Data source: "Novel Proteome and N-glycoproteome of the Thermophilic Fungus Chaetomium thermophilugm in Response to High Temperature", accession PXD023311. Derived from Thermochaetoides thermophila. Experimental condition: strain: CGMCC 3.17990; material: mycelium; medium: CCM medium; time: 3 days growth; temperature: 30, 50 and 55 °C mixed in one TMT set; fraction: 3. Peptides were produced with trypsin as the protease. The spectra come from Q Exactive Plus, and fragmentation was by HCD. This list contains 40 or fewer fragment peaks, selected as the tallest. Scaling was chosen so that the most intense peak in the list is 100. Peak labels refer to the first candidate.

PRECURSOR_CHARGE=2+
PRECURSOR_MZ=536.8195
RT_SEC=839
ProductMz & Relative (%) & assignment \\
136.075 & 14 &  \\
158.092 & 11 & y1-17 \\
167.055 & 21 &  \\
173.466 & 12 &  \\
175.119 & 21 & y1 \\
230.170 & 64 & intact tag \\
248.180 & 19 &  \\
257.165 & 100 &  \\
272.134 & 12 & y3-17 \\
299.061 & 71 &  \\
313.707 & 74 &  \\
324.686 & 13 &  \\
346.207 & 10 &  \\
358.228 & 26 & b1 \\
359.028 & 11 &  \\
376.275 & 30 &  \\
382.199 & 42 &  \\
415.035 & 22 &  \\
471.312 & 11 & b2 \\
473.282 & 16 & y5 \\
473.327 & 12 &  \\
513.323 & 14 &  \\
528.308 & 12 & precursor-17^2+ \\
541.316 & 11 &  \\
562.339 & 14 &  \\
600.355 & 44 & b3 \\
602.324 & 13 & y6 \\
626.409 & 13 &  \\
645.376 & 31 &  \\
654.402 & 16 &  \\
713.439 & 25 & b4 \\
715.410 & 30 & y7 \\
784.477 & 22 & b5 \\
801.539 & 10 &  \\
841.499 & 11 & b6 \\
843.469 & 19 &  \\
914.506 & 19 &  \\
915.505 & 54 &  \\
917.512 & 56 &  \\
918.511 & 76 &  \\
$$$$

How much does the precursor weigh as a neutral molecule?
The expression (m/z − 1.00728) × 2 evaluates to 1071.624 Da.

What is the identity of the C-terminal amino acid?
Arginine, written R.

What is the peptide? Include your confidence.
{"(tmt)-QIEIAGGR": "99%"}

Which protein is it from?
Probable aspartate--tRNA ligase, cytoplasmic (CTHT_0014660, G0S1S7, Chaetomium thermophilum), residues 343 to 350.

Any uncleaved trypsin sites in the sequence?
None present.